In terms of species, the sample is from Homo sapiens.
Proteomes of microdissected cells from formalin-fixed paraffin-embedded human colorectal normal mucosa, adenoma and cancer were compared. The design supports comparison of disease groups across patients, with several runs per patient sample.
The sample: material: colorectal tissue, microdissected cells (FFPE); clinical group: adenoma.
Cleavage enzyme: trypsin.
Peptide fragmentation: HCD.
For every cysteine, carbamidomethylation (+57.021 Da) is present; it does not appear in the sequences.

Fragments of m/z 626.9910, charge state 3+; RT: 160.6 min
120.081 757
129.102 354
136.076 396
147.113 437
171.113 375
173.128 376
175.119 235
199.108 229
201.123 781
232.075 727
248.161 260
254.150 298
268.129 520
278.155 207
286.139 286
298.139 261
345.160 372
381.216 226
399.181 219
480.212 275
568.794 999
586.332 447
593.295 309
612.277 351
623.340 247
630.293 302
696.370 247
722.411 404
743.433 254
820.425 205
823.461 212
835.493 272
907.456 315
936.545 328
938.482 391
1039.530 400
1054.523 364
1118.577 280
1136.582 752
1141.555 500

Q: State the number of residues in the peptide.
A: Its length is 17 residues.

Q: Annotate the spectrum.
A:
120.081 → imm F
129.102 → y1-H2O
147.113 → y1
232.075 → b2
268.129 → int PST-H2O
286.139 → int PST
345.160 → b3
568.794 → y10^2
612.277 → b6-H2O
630.293 → b6
823.461 → y7
938.482 → y8
1039.530 → y9
1118.577 → y10-H2O
1136.582 → y10

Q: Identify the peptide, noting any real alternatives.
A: {"ACIPSTIPTDSEVTFLK": "99%"}

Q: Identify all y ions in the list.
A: y1, y7, y8, y9 and y10.

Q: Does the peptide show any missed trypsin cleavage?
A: Missed sites: 0.

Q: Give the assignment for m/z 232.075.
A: m/z: 232.075 | Ion: b2 | Description: the first 2 residues (AC), charge 1+

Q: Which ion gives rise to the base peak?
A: The ion at m/z 568.794 is y10^2, corresponding to the last 10 residues (PTDSEVTFLK), charge 2+.